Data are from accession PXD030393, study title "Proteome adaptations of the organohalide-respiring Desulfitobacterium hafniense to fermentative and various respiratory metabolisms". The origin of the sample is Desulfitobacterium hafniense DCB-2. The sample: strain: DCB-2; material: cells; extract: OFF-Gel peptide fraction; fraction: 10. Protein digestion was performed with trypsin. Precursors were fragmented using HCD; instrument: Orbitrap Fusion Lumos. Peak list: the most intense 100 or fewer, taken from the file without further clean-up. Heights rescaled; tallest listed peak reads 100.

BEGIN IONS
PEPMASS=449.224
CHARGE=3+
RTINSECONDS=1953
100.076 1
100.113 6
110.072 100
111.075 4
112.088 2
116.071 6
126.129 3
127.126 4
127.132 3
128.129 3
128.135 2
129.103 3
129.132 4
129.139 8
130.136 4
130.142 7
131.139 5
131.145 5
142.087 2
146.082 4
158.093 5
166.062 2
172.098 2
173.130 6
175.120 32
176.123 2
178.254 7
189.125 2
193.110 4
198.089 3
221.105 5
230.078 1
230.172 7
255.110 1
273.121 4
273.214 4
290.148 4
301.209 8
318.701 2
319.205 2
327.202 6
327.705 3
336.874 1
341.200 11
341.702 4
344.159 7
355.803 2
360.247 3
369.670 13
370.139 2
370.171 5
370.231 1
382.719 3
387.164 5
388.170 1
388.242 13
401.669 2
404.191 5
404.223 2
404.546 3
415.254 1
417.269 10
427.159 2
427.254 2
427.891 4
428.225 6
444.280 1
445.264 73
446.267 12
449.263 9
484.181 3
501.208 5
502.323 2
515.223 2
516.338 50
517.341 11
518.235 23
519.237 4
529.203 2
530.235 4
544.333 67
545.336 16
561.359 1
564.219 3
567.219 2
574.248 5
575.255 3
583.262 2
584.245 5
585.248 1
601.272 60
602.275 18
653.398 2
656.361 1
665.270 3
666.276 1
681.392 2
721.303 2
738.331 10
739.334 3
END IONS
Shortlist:
1) (tmt)-ASGVHM(ox)NNDR, probability 99%
Modifications: a TMT 6/10/11-plex tag on the N-terminus and oxidation on M6
Molecular formula: C50[13C]4H89N18[15N]O19S
Calculated mass: 1344.6407 Da
Explained intensity: 82%
Bonds covered: 9 of 9
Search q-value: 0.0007
Source protein: ABC transporter related (Dhaf_2830, B8FXD5)
Residues: 251-260
Observed mass: 1344.650 Da
Residues the ladder does not order: none
Fragment ions: H immonium = 110.072 | H immonium isotope = 111.075 | R-NH3 immonium = 112.088 | reporter = 126.129 | reporter = 127.126 | reporter = 127.132 | reporter = 128.129 | reporter = 128.135 | reporter = 129.132 | reporter = 129.139 | reporter = 130.136 | reporter = 130.142 | reporter = 131.139 | reporter = 131.145 | y1-NH3 = 158.093 | y1 = 175.120 | y1 isotope = 176.123 | internal ND = 230.078 | cleaved tag = 230.172 | y2-NH3 = 273.121 | a1 = 273.214 | y2 = 290.148 | b1 = 301.209 | b5²⁺ = 341.200 | b5²⁺ isotope = 341.702 | a2 = 360.247 | y6-CH4SO²⁺ = 369.670 | y6-CH4SO²⁺ isotope = 370.171 | b2-H2O = 370.231 | y3-NH3 = 387.164 | y3-NH3 isotope = 388.170 | b2 = 388.242 | y6²⁺ = 401.669 | y3 = 404.191 | a3 = 417.269 | b3-H2O = 427.254 | parent-CH4SO³⁺ = 427.891 | b3 = 445.264 | b3 isotope = 446.267 | y4-NH3 = 501.208 | a4 = 516.338 | a4 isotope = 517.341 | y4 = 518.235 | y4 isotope = 519.237 | b4 = 544.333 | b4 isotope = 545.336 | y5-CH4SO = 601.272 | y5-CH4SO isotope = 602.275 | a5 = 653.398 | y5 = 665.270 | y5 isotope = 666.276 | b5 = 681.392 | y6-CH4SO = 738.331 | y6-CH4SO isotope = 739.334